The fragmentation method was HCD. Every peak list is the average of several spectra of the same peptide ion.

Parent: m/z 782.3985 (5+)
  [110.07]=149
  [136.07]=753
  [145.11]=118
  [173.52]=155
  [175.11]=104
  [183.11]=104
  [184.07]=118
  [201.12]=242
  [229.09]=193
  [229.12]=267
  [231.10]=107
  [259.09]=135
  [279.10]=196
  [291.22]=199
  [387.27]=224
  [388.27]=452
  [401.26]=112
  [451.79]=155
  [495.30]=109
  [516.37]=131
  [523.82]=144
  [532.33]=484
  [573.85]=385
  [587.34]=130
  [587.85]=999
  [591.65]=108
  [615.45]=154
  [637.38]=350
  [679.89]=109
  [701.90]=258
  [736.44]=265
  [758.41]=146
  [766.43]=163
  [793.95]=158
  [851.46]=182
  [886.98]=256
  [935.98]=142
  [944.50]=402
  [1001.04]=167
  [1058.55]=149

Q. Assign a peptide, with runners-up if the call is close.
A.
- (itraq4)-VK(itraq4)VWTSGQVEEYDLDADDINS(ph)RVEMK(itraq4)PK(itraq4), confident

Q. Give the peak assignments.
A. y1+ at 291.22, y2+ at 388.27, y13++ at 935.98, b2+ at 516.37, b3+ at 615.45, b4++ at 401.26, b5++ at 451.79, b6++ at 495.30, b7++ at 523.82, b8++ at 587.85, b9++ at 637.38, b10++ at 701.90, b11++ at 766.43, y9-H3PO4++ at 679.89, y10-H3PO4++ at 736.44, y11-H3PO4++ at 793.95, y12-H3PO4++ at 851.46, y13-H3PO4++ at 886.98, y14-H3PO4++ at 944.50, y15-H3PO4++ at 1001.04, y16-H3PO4++ at 1058.55, internal VE-CO at 201.12, internal VE at 229.12, internal EE-CO at 231.10, internal EE at 259.09, internal YD at 279.10, imm(Y) at 136.07, whole tag at 145.11

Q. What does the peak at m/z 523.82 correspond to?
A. You are looking at b7++ at m/z 523.82, which corresponds to the first 7 residues (VKVWTSG), charge 2+.

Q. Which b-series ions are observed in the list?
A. b2, b3, b4, b5, b6, b7, b8, b9, b10 and b11.